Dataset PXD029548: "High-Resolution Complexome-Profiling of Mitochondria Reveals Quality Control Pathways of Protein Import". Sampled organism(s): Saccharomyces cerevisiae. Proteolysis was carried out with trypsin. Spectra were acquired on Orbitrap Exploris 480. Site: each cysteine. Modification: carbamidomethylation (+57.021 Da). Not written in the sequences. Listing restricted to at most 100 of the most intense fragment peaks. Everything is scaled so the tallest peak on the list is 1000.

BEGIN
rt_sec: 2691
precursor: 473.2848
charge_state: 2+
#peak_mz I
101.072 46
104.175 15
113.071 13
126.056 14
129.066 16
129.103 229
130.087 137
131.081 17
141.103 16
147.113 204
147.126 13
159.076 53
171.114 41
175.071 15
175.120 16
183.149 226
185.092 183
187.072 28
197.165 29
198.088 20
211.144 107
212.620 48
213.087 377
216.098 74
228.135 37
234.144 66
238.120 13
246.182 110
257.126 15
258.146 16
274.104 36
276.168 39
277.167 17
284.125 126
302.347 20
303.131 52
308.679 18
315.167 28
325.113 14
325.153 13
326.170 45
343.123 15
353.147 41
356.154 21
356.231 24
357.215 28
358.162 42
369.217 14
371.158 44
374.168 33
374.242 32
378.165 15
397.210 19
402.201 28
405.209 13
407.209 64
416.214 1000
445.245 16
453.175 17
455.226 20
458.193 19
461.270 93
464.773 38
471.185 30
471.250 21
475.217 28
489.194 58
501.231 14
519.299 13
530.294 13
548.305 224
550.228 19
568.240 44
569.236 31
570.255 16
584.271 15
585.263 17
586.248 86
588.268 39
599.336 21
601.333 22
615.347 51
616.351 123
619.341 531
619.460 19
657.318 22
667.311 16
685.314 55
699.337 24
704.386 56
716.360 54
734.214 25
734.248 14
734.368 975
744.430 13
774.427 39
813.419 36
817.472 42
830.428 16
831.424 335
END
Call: KIDELISK
Reliability: 90%
Modifications: none | Calculated mass: 944.5542 Da | Precursor error: +0.8 ppm | Intensity explained: 11% | From protein: DNA mismatch repair protein MSH1, mitochondrial (MSH1, P25846) | Residues: 627-634 | Residues the ladder does not order: E4-L5
What each peak is:
129.103 y(1)-H2O
130.087 y(1)-NH3
147.113 y(1)
234.144 y(2)
357.215 b(3)
464.773 precursor-NH3²⁺
599.336 b(5)
704.386 y(6)
817.472 y(7)